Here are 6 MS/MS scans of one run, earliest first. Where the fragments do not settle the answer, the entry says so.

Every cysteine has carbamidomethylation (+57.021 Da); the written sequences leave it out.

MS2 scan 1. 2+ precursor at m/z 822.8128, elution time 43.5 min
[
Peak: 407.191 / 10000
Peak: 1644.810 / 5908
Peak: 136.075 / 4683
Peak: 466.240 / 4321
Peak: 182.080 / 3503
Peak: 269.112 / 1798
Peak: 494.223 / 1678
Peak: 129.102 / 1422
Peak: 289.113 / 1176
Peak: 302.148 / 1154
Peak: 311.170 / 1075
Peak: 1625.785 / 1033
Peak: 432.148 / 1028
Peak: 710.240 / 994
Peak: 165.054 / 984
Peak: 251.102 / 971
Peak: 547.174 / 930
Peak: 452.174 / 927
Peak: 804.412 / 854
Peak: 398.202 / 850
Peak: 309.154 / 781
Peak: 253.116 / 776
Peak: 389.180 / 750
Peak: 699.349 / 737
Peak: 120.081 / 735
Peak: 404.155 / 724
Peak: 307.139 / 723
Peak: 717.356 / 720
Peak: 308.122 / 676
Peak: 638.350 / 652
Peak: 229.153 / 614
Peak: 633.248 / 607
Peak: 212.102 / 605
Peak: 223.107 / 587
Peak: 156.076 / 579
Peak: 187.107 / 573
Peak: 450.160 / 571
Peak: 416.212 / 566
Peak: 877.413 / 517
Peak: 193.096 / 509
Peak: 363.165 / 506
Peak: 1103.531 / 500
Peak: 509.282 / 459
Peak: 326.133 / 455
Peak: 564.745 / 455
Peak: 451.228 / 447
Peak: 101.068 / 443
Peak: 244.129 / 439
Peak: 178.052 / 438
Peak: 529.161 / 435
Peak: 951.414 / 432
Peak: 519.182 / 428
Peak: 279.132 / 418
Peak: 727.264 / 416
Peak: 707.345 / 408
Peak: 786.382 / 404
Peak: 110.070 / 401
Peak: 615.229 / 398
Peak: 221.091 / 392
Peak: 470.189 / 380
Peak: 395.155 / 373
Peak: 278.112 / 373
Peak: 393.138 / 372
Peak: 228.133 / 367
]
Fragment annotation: y1 182.080, y2 269.112, y3 326.133, y5 470.189, y6 633.248, b5 450.160, b7 727.264, y2-H2O 251.102, y3-H2O 308.122, y4-H2O 395.155, y5-H2O 452.174, b5-H2O 432.148, b6-NH3 547.174, b7-NH3 710.240, int(GGY) 278.112, int(GSGS) 289.113, int(YDN) 393.138, imm(Y) 136.075
Top hit: GGGYDNYGGGNYGSGSY
Estimated confidence: highly likely
Modified residues: none; Precursor error: -0.8 ppm; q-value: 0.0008; Taxon: Mus musculus

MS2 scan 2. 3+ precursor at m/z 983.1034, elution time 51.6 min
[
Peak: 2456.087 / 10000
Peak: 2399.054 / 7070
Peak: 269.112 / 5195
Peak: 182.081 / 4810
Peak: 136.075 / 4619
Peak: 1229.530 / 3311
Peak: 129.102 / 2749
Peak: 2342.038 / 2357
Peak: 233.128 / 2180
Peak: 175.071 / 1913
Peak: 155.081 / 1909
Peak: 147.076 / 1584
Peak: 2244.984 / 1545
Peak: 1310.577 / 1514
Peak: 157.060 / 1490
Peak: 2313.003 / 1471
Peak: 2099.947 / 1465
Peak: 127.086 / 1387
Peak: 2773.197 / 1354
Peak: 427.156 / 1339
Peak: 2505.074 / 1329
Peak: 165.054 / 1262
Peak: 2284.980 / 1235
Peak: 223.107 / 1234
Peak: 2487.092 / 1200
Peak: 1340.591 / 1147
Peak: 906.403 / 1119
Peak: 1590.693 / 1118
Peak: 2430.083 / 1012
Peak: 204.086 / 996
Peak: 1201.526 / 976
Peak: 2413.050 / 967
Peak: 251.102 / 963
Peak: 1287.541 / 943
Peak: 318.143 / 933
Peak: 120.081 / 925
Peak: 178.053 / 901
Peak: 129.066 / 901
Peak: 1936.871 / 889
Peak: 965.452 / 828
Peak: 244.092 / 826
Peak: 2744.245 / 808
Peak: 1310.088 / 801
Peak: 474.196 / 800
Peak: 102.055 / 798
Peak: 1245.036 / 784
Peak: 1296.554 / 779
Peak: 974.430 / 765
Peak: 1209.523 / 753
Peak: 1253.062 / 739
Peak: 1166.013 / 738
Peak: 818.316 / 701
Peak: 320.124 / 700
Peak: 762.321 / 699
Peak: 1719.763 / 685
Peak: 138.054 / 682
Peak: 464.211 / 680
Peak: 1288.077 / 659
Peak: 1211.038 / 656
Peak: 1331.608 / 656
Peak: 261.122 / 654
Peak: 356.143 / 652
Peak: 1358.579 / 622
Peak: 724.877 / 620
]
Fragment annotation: none
Top hit: no confident match

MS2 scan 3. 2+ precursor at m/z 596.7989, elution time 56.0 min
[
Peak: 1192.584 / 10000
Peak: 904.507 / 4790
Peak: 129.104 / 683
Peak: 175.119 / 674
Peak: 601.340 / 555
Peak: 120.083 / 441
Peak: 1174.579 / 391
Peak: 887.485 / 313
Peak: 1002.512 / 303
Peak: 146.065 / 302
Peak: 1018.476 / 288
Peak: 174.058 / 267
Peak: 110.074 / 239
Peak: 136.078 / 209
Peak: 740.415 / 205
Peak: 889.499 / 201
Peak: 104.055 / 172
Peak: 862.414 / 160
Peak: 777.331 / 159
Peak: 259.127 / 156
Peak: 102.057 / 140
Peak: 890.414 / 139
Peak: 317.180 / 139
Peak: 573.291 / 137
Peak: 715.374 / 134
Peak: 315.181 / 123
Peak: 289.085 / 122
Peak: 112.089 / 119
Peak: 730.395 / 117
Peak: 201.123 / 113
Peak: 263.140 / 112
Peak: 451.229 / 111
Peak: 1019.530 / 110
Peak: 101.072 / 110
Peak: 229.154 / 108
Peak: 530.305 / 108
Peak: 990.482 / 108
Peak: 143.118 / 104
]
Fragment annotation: y1 175.119, y4 530.305, y5 601.340, b7 777.331, b8 890.414, b9 1018.476, a9 990.482, precursor 1192.584, imm(Y) 136.078
Top hit: YDEAIANLQR
Estimated confidence: highly likely
Modified residues: none; Precursor error: -4.3 ppm; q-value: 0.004; Taxon: Mus musculus

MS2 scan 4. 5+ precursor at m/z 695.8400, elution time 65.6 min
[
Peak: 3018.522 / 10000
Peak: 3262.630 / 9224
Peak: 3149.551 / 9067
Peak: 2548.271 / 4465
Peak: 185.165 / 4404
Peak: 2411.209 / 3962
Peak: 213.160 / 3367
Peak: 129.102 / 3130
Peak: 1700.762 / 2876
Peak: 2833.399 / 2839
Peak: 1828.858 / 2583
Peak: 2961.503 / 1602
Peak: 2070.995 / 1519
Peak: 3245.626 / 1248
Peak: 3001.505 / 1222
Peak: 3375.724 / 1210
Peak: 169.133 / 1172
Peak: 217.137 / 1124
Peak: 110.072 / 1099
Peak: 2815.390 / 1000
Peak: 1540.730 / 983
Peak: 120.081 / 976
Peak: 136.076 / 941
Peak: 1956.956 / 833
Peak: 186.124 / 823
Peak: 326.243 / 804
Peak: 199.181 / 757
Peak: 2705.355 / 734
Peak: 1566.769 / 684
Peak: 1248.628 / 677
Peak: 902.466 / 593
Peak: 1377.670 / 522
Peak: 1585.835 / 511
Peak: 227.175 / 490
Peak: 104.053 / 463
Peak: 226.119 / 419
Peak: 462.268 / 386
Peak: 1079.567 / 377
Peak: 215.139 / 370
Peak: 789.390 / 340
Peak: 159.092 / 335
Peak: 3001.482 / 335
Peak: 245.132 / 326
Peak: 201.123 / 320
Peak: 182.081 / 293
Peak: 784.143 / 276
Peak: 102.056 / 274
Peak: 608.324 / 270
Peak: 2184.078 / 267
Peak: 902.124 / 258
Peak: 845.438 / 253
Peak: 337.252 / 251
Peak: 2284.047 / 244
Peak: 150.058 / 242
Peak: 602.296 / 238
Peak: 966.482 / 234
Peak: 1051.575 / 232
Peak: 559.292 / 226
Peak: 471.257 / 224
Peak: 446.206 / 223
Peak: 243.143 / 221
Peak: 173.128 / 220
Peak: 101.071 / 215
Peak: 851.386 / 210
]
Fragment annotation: none
Top hit: unidentified

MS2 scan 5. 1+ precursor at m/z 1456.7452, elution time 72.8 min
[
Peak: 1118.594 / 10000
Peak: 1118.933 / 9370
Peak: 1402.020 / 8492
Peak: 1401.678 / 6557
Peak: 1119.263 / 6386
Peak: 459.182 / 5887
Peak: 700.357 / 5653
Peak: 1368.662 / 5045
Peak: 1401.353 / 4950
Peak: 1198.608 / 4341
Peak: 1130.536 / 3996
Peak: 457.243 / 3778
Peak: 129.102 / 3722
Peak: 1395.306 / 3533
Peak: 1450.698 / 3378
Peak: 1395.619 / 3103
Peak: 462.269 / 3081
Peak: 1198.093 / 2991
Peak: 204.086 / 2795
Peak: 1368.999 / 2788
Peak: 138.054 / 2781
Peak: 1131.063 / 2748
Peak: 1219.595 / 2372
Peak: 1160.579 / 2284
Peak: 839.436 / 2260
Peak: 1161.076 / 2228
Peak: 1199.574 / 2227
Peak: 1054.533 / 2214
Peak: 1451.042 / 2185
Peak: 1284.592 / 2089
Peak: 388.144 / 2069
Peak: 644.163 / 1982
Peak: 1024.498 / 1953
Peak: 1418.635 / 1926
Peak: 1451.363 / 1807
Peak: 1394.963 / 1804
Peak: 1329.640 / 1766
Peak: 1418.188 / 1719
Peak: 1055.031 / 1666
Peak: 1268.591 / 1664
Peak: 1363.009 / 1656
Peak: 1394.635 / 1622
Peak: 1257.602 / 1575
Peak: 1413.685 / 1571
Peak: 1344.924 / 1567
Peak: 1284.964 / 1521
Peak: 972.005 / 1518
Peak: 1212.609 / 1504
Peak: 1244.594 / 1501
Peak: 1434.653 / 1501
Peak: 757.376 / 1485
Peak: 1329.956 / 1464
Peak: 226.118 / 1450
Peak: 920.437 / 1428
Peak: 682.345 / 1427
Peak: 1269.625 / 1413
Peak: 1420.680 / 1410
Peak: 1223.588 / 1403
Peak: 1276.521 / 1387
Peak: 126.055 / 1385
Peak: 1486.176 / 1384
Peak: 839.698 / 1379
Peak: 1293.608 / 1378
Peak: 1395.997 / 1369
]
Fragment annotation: y3 457.243, b6 700.357, b7 757.376, b6-H2O 682.345
Top hit: LQSKNEGDKYKF
Estimated confidence: about even
Other candidates: KDVLEDIPRWEG - less likely

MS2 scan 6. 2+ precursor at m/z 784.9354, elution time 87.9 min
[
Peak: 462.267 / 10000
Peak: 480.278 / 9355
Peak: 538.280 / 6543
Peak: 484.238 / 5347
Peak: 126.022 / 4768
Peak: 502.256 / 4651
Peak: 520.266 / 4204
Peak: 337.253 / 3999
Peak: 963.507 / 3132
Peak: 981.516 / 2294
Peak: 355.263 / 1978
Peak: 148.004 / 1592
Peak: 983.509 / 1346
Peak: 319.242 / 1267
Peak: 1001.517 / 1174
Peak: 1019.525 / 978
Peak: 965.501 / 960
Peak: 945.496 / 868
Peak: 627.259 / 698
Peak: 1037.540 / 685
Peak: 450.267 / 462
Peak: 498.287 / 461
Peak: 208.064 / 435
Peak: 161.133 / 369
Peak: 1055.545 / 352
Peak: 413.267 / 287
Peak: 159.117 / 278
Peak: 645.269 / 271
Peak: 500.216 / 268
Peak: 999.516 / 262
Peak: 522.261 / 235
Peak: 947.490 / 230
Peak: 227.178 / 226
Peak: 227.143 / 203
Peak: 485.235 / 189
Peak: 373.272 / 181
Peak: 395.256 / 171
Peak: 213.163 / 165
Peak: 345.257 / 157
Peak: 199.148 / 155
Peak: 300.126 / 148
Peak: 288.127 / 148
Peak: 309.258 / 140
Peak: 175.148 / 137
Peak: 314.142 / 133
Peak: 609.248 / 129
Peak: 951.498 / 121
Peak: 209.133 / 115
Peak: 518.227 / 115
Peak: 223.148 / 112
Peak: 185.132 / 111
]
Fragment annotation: none
Top hit: none found

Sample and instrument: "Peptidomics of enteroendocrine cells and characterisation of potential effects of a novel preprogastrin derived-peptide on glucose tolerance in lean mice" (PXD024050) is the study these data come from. organism=Mus musculus. Protease digestion: not performed. Source instrument: Q Exactive.